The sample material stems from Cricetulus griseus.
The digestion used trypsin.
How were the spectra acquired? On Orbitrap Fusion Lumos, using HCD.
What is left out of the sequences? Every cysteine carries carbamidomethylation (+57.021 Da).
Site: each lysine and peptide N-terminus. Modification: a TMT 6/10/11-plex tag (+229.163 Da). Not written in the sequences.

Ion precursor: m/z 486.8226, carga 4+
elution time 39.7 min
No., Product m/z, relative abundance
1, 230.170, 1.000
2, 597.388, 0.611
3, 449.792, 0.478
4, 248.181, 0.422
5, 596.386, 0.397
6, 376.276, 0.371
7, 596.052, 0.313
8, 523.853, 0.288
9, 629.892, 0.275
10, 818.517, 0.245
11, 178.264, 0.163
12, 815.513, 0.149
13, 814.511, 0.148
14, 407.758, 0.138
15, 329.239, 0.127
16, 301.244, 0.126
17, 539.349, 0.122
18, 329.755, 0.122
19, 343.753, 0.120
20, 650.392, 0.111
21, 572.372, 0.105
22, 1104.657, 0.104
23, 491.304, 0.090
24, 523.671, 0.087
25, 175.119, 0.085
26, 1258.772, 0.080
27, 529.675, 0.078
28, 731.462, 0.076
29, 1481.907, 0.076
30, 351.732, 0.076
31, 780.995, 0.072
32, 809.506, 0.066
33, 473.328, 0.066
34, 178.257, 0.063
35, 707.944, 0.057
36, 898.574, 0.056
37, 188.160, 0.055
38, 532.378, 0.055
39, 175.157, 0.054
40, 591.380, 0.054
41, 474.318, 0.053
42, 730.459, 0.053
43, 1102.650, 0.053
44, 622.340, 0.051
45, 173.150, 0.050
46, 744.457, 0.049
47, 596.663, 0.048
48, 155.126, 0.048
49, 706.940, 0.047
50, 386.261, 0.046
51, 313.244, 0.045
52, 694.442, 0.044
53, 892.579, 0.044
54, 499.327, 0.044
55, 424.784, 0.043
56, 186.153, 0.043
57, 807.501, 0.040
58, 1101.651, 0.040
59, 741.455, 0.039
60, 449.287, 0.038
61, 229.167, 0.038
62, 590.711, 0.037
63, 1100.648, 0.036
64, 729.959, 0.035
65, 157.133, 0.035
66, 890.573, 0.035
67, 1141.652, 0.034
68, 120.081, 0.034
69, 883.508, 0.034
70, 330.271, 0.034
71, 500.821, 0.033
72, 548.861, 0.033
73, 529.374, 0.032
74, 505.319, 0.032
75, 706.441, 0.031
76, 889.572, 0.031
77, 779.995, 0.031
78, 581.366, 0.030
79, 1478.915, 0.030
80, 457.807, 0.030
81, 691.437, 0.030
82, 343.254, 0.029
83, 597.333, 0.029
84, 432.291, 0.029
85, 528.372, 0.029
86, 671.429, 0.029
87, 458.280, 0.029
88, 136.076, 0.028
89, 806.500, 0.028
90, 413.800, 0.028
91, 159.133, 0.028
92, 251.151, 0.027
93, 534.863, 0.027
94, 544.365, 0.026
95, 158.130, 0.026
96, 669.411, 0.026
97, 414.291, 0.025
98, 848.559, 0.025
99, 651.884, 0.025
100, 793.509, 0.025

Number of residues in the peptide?
9 residues.

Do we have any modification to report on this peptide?
No, there is none to report.

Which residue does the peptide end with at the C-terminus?
Lysine, K.

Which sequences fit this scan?
VKPDVVKDK
Confidence in the match: 99%

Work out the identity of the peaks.
mz,ion
230.17,whole tag
301.24,a1
329.24,b1
343.75,b2++
376.28,y1
424.78,y3++
449.79,b4++
474.32,y4++
491.30,y2
499.33,b5++
523.67,b8+++
523.85,y5++
539.35,y8+++
548.86,b6++
581.37,y6++
629.89,y7++
669.41,int(KPDV)
671.43,int(DVVK)
848.56,y3
883.51,int(PDVVKD)
898.57,b4
1258.77,y7

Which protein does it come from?
RRP15-like protein (I79_000094, G3GRE9), residues 250 to 258 (not unique: other genes encoding it, 2).

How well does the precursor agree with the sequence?
Since the calculated m/z is 486.8220, the error works out to +1.1 ppm.